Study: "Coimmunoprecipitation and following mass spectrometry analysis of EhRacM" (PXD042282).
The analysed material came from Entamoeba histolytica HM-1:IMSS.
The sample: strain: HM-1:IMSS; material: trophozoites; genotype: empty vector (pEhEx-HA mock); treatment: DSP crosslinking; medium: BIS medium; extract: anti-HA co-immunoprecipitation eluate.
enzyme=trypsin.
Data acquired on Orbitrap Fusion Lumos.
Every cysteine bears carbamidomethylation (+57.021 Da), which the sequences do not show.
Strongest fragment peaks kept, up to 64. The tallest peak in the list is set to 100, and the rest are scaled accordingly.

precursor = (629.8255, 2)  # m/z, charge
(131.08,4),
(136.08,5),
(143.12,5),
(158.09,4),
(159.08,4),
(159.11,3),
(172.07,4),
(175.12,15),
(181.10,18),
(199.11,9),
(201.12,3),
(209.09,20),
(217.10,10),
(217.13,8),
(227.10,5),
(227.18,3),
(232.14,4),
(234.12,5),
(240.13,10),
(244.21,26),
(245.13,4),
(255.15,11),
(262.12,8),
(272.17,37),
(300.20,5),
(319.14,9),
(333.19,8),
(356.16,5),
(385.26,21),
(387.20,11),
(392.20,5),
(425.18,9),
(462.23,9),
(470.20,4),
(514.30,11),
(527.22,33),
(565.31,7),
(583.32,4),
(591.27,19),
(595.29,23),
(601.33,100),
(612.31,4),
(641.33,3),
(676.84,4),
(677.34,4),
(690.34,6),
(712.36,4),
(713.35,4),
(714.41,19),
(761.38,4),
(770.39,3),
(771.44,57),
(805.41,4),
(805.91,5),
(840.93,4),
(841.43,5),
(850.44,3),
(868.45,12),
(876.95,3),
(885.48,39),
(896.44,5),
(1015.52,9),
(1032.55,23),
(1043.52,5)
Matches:
1. EPFNGISELPR (99%)
Mass error: +0.9 ppm | Matched intensity: 66% | Bonds covered: 10 of 10 | Measured neutral mass: 1257.636 Da | Stretches of unproven order: none
Identified fragments:
175.12  y1 +R
272.17  y2 +P
385.26  y3 +L
514.30  y4 +E
601.33  y5 +S
714.41  y6 +I
771.44  y7 +G
885.48  y8 +N
1032.55  y9 +F
565.31  y10^2 +P
227.10  b2 +EP
158.09  y1-NH3
255.15  y2-NH3
583.32  y5-H2O
868.45  y8-NH3
1015.52  y9-NH3
209.09  b2-H2O
356.16  b3-H2O
470.20  b4-H2O
527.22  b5-H2O
199.11  a2
172.07  int. NG
201.12  int. IS
217.13  int. PF-CO
234.12  int. FN-CO
245.13  int. PF
262.12  int. FN
319.14  int. FNG